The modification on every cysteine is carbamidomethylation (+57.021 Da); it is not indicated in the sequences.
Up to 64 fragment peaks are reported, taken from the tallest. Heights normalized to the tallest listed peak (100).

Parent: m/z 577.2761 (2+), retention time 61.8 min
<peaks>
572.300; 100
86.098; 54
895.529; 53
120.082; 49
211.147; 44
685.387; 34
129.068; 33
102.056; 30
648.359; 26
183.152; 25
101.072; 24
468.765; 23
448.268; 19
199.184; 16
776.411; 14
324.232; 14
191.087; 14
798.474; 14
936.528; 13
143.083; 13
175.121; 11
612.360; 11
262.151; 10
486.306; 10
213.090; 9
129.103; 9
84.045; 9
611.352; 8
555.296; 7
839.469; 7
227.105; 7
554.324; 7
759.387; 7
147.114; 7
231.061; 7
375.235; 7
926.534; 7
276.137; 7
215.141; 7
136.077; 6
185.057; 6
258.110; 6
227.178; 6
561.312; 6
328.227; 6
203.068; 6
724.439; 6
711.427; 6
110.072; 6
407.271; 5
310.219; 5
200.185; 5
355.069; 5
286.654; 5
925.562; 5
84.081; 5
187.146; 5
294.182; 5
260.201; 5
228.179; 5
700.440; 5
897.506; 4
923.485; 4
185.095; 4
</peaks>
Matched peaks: 175.121 [y1+ +R] | 262.151 [y2+ +S] | 375.235 [y3+ +L] | 561.312 [y4+ +W] | 648.359 [y5+ +S] | 776.411 [y6+ +Q] | 923.485 [y7+ +F] | 231.061 [b2+ +DD] | 759.387 [y6-NH3+] | 203.068 [a2+] | 84.045 [imm Q-NH3] | 86.098 [imm L/I] | 101.072 [imm Q] | 120.082 [imm F]
Suggested sequence: DDFQSWLSR - 0.95
Mods: none; Chemical formula: C51H72N14O17; Error: +15.3 ppm; Explained intensity: 26%; Backbone bonds with an ion: 7 of 8; Protein's organism: Homo sapiens; Peptide ends: one end was not made by the enzyme; Order not fixed by the main ion series: none

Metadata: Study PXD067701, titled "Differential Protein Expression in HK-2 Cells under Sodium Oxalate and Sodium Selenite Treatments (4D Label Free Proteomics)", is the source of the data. Sample organism: Homo sapiens. Recorded for this sample: strain: HK-2; material: cells. Digestion: trypsin. Fragmentation by HCD; spectra measured on Q Exactive.